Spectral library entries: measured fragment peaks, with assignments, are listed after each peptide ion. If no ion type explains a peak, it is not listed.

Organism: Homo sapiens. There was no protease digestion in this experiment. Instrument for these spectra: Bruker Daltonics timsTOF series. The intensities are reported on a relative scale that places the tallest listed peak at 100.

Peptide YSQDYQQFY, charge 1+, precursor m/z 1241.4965
494.194 (16) b4;
568.230 (13) y4-NH3;
585.262 (17) y4;
640.228 (14) b5-NH3;
657.249 (24) b5;
748.312 (11) y5;
757.318 (11) a6;
767.302 (12) b6-H2O;
785.306 (42) b6;
895.351 (13) b7-H2O;
896.336 (28) b7-NH3;
913.369 (100) b7;
1043.415 (8) b8-NH3;
1060.432 (82) b8;
1224.487 (20) p-NH3
Confidence in the match: secure, 99%

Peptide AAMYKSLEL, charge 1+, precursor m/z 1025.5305
243.135 (5) y2-H2O;
274.122 (13) b3;
409.184 (23) a4;
423.197 (11) internal MYK;
437.181 (24) b4;
458.255 (17) internal KSLE;
565.277 (19) b5;
566.273 (5) b5 isotope;
589.353 (100) y5;
624.309 (16) a6;
634.298 (36) b6-H2O;
652.303 (75) b6;
747.382 (63) b7-H2O;
765.393 (24) b7;
876.433 (11) b8-H2O;
883.450 (30) y7;
894.437 (85) b8;
1007.513 (15) p-H2O
Confidence in the match: secure, 99%

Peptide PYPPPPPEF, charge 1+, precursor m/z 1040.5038
392.180 (4) y3;
427.230 (1) a4;
455.225 (2) b4;
489.226 (17) y4;
552.277 (1) b5;
586.281 (57) y5;
665.311 (1) y6-H2O;
683.337 (33) y6;
780.387 (100) y7
Confidence in the match: probable, 95%

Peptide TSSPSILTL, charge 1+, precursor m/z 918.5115
280.161 (12) internal PSI-H2O;
298.170 (23) internal PSI;
411.253 (43) internal PSIL;
442.193 (18) b5-H2O;
459.308 (12) y4;
460.204 (19) b5;
512.304 (25) internal PSILT;
528.343 (8) y5-H2O;
545.291 (60) a6;
555.271 (72) b6-H2O;
573.279 (56) b6;
625.391 (23) y6-H2O;
643.399 (100) y6;
658.371 (21) a7;
668.354 (54) b7-H2O;
686.367 (53) b7;
730.435 (19) y7;
769.408 (47) b8-H2O;
787.427 (11) b8;
900.484 (11) p-H2O
Confidence in the match: secure, 99%

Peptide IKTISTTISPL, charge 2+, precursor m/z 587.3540
229.149 (19) y2;
316.183 (17) y3;
343.226 (12) b3;
430.261 (16) internal KTIS;
543.344 (11) b5;
578.364 (6) p-H2O(2+);
626.377 (13) b6-H2O;
644.382 (17) b6;
717.451 (6) a7;
727.430 (25) b7-H2O;
728.422 (9) b7-NH3;
745.443 (44) b7;
830.525 (16) a8;
840.512 (29) b8-H2O;
858.527 (21) b8;
914.516 (7) y9-H2O;
917.560 (11) a9;
927.540 (70) b9-H2O;
945.560 (100) b9;
1042.617 (6) b10
Confidence in the match: secure, 98%